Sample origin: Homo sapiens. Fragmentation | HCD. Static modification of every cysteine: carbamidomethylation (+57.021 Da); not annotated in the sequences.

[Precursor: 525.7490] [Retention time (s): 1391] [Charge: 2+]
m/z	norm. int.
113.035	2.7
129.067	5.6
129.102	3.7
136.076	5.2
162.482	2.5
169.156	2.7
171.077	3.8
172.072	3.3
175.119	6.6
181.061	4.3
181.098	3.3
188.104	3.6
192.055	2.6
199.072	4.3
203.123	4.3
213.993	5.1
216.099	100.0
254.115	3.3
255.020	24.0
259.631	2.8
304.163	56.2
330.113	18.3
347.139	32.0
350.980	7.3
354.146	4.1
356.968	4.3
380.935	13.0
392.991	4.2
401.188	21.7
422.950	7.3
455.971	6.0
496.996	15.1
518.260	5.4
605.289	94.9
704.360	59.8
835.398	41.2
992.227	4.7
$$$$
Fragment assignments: 175.12 is y1; 304.16 is y2; 518.26 is y4; 259.63 is y4 2+; 605.29 is y5; 704.36 is y6; 835.40 is y7; 216.10 is b2; 347.14 is b3; 199.07 is b2-NH3; 330.11 is b3-NH3; 188.10 is a2
Rank 1: TNMVSVDER
Certainty: secure, 99%
Not ruled out: none close
Formula: C41H71N13O17S | Monoisotopic mass: 1049.4812 Da | Error: +2.2 ppm | Intensity explained: 72% | Taxon: Homo sapiens | Precursor neutral mass: 1049.483 Da